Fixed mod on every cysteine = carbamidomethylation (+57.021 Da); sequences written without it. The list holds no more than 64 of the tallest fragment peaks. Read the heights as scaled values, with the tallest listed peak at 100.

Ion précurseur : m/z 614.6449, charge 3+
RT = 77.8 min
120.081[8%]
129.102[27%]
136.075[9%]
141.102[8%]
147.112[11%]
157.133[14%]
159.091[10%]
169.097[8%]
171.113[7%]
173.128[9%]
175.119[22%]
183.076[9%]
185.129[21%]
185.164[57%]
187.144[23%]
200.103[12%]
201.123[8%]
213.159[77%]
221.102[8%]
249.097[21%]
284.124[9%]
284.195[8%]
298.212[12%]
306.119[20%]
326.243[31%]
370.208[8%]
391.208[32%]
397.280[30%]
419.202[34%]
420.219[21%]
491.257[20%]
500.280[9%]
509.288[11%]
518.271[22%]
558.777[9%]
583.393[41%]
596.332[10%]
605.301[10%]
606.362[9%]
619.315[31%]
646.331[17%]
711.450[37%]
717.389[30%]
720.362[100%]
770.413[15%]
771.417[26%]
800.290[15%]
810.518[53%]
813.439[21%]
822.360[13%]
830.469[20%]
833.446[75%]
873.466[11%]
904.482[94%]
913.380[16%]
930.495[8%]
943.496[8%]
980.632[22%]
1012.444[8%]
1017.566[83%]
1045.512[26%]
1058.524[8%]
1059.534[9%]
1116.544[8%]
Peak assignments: 175.119 y1 +R | 717.389 y7 | 830.469 y8 +I | 800.290 b8 | 913.380 b9 +L | 1012.444 b10 +V | 813.439 y8-17 | 770.413 y16-18(2+) | 221.102 b2-64
Top hit: M[Oxidation]HAAGNSDLVIGSDGLIR [fairly confident, 90%]
Modified residues: oxidation on M1 | Molecular formula: C76H128N24O27S | Error: +1.5 ppm | Share of listed intensity explained: 10% | Cleavages seen: 5 of 17
Further peaks fit a co-eluting peptide: VLLALTQAGTSR (2+), giving 213.159 b2 | 326.243 b3 | 397.280 b4 | 420.219 y4 | 491.257 y5 | 619.315 y6 | 720.362 y7 | 833.446 y8 | 904.482 y9 | 1017.566 y10

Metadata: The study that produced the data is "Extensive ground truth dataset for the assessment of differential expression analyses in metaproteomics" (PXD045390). enzyme=trypsin. The instrument was Orbitrap Exploris 480, and the fragmentation method was HCD.